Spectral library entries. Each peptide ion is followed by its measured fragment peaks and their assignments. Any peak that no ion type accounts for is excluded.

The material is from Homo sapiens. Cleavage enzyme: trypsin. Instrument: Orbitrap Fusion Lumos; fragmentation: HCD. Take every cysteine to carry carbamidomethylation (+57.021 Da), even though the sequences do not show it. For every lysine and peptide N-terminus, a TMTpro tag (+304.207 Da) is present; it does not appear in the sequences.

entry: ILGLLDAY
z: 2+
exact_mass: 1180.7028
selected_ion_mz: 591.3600
M/Z, rel_int %, Ion
136.076, 12, immonium Y
143.118, 3, int LG-CO
159.076, 9, int DA-CO
171.113, 1, int LG
182.081, 33, y1
187.071, 4, int DA
199.180, 2, int LL-CO
201.123, 2, int LD-CO
227.175, 2, int LL
229.118, 17, int LD
253.118, 12, y2
284.197, 3, int LGL
300.155, 2, int LDA
305.214, 4, intact tag
342.202, 4, int LLD
390.304, 9, a1
399.224, 3, int GLLD
418.299, 29, b1
503.387, 1, a2
531.383, 20, b2
588.404, 90, b3
673.493, 15, a4
701.488, 100, b4
786.576, 2, a5
814.572, 9, b5
929.599, 29, b6
1000.636, 3, b7
Confidence: 0.99

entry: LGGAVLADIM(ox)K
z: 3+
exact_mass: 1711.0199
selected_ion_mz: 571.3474
M/Z, rel_int %, Ion
267.682, 9, y2-CH4SO^2
299.681, 10, y2^2
300.155, 17, int LAD
305.214, 16, intact tag
324.225, 4, y3-CH4SO^2
356.223, 4, y3^2
390.304, 6, a1
418.299, 45, b1
451.320, 73, y1
475.320, 6, b2
532.342, 16, b3
534.357, 42, y2-CH4SO
575.385, 9, a4
598.356, 42, y2
603.379, 82, b4
647.442, 8, y3-CH4SO
674.453, 8, a5
702.447, 100, b5
711.441, 5, y3
762.468, 11, y4-CH4SO
815.532, 13, b6
826.467, 7, y4
833.503, 3, y5-CH4SO
886.567, 4, b7
897.504, 4, y5
898.507, 5, y5 isotope
946.589, 6, y6-CH4SO
1001.596, 18, b8
Confidence: 0.99